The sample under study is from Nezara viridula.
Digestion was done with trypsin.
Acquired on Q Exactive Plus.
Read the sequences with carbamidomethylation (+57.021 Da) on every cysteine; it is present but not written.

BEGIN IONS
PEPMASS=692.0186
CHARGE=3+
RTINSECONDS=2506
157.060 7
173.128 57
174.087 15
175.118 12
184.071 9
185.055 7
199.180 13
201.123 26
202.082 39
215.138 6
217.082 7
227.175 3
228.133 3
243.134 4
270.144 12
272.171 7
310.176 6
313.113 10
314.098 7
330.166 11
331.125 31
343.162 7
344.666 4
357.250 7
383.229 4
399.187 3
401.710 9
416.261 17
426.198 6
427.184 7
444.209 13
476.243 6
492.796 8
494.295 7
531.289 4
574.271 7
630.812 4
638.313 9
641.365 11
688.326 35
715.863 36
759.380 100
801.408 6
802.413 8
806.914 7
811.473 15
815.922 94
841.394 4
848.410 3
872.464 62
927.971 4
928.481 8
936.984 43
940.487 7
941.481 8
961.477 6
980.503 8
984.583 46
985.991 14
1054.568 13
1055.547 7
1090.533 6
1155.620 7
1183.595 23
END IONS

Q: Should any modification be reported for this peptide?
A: No, nothing to report.

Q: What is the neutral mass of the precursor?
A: From (m/z − 1.00728) × 3 we get 2073.034 Da.

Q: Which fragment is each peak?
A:
175.118: y1 +R
416.261: y3 +IQ
531.289: y4 +D
802.413: y6 +RD
401.710: y6^2+
574.271: y9^2+ +ETD
630.812: y10^2+ +L
715.863: y12^2+ +GL
759.380: y13^2+ +S
815.922: y14^2+ +L
872.464: y15^2+ +L
936.984: y16^2+ +E
980.503: y17^2+ +S
202.082: b2 +NS
331.125: b3 +E
444.209: b4 +L
806.914: y14-18^2+
928.481: y16-17^2+
184.071: b2-18
185.055: b2-17
313.113: b3-18
314.098: b3-17
426.198: b4-18
427.184: b4-17
174.087: a2
173.128: int. LS-28
199.180: int. LL-28
201.123: int. LS
215.138: int. EL-28
217.082: int. SE
227.175: int. LL
243.134: int. EL
330.166: int. SEL

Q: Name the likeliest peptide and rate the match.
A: NSELLSGLLETDRDDIQR
Est. probability: 99%